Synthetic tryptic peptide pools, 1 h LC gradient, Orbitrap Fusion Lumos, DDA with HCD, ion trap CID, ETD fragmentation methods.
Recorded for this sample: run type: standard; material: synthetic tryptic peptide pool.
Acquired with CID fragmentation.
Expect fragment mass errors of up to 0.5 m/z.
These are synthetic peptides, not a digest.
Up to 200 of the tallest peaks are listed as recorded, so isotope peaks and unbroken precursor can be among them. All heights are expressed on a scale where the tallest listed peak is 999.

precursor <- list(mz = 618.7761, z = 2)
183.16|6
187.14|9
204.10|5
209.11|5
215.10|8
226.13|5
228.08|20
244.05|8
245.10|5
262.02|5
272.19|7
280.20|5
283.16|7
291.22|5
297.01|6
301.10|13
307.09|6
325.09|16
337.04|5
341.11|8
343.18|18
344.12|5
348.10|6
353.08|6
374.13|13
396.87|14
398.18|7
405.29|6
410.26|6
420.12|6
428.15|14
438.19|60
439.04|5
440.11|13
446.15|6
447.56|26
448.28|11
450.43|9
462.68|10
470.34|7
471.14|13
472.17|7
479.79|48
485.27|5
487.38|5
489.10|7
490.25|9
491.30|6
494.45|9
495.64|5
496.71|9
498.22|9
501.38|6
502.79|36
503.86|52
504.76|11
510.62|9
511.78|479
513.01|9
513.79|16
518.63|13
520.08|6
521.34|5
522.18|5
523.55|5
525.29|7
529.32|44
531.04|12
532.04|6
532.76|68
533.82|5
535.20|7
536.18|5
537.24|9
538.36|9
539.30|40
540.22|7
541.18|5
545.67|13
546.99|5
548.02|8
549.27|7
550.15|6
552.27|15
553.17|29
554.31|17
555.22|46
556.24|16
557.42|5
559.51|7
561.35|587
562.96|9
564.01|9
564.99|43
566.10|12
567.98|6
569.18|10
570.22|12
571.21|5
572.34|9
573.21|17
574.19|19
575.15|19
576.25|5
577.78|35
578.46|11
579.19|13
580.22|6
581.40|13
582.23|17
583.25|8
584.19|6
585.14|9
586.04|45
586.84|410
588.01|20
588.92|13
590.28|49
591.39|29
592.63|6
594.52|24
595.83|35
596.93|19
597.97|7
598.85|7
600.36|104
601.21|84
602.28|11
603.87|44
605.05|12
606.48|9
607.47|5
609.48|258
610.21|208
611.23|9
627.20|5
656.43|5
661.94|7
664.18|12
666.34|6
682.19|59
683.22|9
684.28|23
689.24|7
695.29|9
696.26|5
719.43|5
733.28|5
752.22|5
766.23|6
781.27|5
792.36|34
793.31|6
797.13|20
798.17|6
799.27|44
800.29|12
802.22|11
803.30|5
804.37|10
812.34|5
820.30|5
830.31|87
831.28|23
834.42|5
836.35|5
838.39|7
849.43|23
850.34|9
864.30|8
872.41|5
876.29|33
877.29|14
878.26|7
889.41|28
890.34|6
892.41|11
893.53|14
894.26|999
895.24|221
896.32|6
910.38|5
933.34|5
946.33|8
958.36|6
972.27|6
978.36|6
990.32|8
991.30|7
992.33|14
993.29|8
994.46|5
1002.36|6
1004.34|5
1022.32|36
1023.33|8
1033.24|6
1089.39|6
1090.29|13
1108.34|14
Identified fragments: 438.19 is y4, 439.04 is y4 M+1, 447.56 is y8^2, 511.78 is y9^2, 553.17 is y5, 555.22 is b5, 556.24 is b5 M+1, 561.35 is y10^2, 609.48 is parent-18^2, 682.19 is y6, 683.22 is y6 M+1, 684.28 is b6, 797.13 is y7, 798.17 is y7 M+1, 799.27 is b7, 800.29 is b7 M+1, 876.29 is y8-18, 877.29 is y8-18 M+1, 894.26 is y8, 895.24 is y8 M+1, 1022.32 is y9, 1023.33 is y9 M+1
Sequences that fit:
1. DVKPDEDM[Oxidation]SGK (confidence 99%)
Formula: C49H81N13O22S | Monoisotopic mass: 1235.5340 Da | Error: +3.0 ppm | Backbone bonds with an ion: 7 of 10 | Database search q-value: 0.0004 | Precursor neutral mass: 1235.538 Da | Order not shown by the fragments: M8-K11